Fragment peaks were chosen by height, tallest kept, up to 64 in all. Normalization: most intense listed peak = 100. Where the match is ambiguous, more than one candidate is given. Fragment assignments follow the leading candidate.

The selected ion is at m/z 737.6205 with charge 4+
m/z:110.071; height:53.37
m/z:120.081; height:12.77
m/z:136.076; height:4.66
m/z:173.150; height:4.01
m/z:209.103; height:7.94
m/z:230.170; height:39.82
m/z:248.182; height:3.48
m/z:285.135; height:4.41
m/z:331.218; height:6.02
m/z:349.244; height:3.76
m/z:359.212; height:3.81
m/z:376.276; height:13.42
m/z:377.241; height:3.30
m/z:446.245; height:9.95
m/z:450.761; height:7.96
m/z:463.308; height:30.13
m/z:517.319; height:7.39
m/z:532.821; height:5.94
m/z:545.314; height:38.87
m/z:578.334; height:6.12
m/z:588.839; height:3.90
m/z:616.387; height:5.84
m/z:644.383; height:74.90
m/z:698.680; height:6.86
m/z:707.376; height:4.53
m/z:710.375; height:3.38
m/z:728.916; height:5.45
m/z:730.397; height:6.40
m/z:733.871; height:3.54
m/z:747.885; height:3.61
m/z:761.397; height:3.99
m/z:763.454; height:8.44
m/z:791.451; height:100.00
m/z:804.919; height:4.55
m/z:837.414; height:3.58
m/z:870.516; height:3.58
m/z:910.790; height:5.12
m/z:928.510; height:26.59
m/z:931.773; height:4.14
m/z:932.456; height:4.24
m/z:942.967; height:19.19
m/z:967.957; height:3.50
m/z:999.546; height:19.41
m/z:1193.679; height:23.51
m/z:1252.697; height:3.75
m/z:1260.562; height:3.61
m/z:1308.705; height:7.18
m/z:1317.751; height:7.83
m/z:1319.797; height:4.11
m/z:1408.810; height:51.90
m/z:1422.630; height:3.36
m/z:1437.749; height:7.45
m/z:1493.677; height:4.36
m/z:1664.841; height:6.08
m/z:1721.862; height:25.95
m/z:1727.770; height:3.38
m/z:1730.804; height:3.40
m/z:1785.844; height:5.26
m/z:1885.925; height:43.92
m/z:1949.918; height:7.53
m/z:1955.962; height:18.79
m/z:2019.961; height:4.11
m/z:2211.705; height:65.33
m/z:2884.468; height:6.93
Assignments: immonium H 110.071, immonium F 120.081, immonium Y 136.076, HA internal 209.103, cleaved tag 230.170, FH internal 285.135, a1 331.218, b1 359.212, y1 376.276, b2 446.245, y2 463.308, a3 517.319, y5++ 532.821, b3 545.314, y3 578.334, a4 616.387, b4 644.383, y4 707.376, y8-H2O++ 710.375, a5 763.454, b5 791.451, b6 928.510, b7 999.546, y6 1193.679, y7 1308.705, y8 1437.749, y11-CH4SO 1664.841, y12-CH4SO 1721.862, y12 1785.844, y14-CH4SO 1955.962, y14 2019.961
Proposed peptide: [TMT6plex]-ESVVFHAYGGSM[Oxidation]EDEK[TMT6plex]EDSK[TMT6plex]
Match confidence: 0.99
Could also be: none
Error: +0.1 ppm
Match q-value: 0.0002
Protein: Serine/threonine-protein kinase RIO3 (RIOK3, A0A8C0PJU6)
Protein positions: 262-281
Stretches of unproven order: G9-M12

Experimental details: Organism(s): Canis lupus familiaris. enzyme=trypsin. Instrument = Orbitrap Fusion Lumos.